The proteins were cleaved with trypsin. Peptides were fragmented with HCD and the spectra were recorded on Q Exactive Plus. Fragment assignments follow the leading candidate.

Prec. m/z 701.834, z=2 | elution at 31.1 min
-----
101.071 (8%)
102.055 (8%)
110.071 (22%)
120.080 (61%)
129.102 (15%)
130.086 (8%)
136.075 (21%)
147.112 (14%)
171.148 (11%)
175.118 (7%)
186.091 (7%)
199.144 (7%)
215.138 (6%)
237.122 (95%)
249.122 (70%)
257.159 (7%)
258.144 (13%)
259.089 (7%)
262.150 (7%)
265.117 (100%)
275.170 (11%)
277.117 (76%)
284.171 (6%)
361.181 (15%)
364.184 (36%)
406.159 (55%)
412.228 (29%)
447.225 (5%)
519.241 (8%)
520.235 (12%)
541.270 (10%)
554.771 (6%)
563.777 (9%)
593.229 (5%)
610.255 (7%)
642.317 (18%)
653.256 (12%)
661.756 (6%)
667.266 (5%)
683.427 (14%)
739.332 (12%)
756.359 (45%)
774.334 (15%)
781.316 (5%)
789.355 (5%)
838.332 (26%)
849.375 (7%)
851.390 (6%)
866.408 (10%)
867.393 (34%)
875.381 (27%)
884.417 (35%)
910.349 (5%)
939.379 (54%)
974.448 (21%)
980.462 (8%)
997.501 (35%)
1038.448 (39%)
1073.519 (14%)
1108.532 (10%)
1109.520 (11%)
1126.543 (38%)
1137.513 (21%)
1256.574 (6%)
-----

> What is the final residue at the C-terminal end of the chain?
Lysine [K].

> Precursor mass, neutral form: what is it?
Take the m/z, subtract 1.00728, multiply what remains by 2, and you get 1401.653 Da.

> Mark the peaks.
{"101.071": "immonium Q", "102.055": "immonium E", "110.071": "immonium H", "120.080": "immonium F", "129.102": "y1-H2O", "130.086": "y1-NH3", "147.112": "y1", "249.122": "a2", "257.159": "y2-H2O", "258.144": "y2-NH3", "275.170": "y2", "277.117": "b2", "406.159": "b3", "412.228": "y3", "519.241": "b4", "541.270": "y4", "554.771": "y9-H2O++", "563.777": "y9++", "642.317": "y5", "739.332": "y6-NH3", "756.359": "y6", "866.408": "y7-H2O", "867.393": "y7-NH3", "884.417": "y7", "997.501": "y8", "1108.532": "y9-H2O", "1109.520": "y9-NH3", "1126.543": "y9"}

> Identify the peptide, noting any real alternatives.
1) FEELQNTEHQK	99%

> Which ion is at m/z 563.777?
The m/z 563.777 peak is y9++, meaning the last 9 residues (ELQNTEHQK), charge 2+.

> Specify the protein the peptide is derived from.
Energy-dependent translational throttle protein EttA (ettA, Q9KU31), residues 294 to 304.

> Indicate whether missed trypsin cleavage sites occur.
None present.